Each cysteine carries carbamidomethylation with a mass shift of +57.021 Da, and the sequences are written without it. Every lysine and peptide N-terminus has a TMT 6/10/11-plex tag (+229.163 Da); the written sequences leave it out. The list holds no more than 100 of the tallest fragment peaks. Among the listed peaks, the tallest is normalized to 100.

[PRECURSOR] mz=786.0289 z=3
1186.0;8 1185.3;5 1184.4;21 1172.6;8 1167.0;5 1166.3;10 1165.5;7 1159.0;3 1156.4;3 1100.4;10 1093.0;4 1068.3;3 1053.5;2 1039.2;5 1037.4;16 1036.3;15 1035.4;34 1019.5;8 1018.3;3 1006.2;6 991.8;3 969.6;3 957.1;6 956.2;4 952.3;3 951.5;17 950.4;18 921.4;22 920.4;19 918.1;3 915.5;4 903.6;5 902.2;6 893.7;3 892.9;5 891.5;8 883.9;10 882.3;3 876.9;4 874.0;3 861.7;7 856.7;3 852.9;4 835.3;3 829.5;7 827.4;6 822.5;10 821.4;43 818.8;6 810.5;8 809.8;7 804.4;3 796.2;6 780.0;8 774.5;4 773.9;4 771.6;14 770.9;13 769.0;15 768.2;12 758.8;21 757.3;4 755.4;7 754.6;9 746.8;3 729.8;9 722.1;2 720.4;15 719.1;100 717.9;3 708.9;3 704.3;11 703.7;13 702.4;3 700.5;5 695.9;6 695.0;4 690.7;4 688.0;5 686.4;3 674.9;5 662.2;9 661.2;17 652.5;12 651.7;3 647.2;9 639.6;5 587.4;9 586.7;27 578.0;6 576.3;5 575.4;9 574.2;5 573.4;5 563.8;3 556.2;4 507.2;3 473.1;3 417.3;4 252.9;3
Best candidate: ETDEMDSFHDVTFQVGNR
Est. probability: 0.99
Other possibilities: n/a
Mass error: +0.4 ppm
Intensity explained: 48%
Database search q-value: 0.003
Protein match: Inhibitor of Bruton tyrosine kinase (Ibtk, Q6ZPR6)
Neutral mass: 2355.065 Da
Peak identities:
573.4: y5+
720.4: y6+
821.4: y7+
920.4: y8+
1035.4: y9+
1172.6: y10+
586.7: y10++
703.7: y12++
891.5: y15++
575.4: b3+
704.3: b4+
835.3: b5+
950.4: b6+
1037.4: b7+
1184.4: b8+
661.2: b9++
719.1: b10++
768.2: b11++
804.4: y7-NH3+
1019.5: b7-H2O+
822.5: y7+ isotope
1036.3: y9+ isotope
1185.3: b8+ isotope

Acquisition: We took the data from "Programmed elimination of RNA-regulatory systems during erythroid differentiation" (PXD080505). Species listed for the study: Homo sapiens and Mus musculus. Sorted reticulocytes lysed in urea, reduced/alkylated, chloroform-methanol precipitated, Trypsin/LysC digested, TMT labeled, pooled, basic pH reversed-phase fractionated (12 fractions), nanoLC on Accucore C18, Orbitrap Lumos/Ascend with FAIMS in SPS-MS3 mode. Experimental condition: material: sorted blood reticulocytes; method: TMT multiplexed, SPS-MS3 with FAIMS; fraction: BPRP fraction 05. Proteolytic enzyme: trypsin. Fragmentation = CID. MS2 resolution: low (0.5 m/z tolerance).